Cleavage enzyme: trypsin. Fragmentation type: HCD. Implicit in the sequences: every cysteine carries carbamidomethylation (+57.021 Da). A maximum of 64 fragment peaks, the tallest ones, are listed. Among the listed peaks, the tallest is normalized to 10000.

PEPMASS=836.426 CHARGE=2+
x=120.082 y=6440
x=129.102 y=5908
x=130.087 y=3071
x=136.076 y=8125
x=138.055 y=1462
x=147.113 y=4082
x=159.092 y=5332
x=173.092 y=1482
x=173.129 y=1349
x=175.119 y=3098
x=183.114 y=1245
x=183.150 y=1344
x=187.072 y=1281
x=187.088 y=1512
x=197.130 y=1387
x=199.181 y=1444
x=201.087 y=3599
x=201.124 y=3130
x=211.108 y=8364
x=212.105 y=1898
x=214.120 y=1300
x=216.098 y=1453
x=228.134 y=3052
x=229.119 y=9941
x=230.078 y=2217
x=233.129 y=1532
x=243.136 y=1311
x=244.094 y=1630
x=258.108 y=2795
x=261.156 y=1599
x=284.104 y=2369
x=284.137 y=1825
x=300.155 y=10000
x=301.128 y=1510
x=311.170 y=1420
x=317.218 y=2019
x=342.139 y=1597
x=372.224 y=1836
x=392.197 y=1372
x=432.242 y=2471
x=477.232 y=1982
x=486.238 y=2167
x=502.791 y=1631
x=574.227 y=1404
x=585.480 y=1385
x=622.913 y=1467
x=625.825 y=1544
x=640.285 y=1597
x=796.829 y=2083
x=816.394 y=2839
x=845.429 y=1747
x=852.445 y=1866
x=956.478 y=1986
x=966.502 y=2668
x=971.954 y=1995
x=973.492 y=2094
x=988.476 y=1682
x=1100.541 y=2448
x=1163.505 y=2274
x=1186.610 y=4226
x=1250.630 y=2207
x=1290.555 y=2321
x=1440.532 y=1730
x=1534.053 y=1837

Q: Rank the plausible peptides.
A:
* (+42.01)-SVAWNVQNGEIDAVK (confidence 99%)

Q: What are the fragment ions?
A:
y1 +K: 147.113
y3 +AV: 317.218
y4 +D: 432.242
y8: 845.429
y9 +Q: 973.492
y11 +NV: 1186.610
b2 +(+42.01)-SV: 229.119
b3 +A: 300.155
b4 +W: 486.238
y1-H2O: 129.102
y1-NH3: 130.087
y9-NH3: 956.478
b2-H2O: 211.108
a2: 201.124
imm. W: 159.092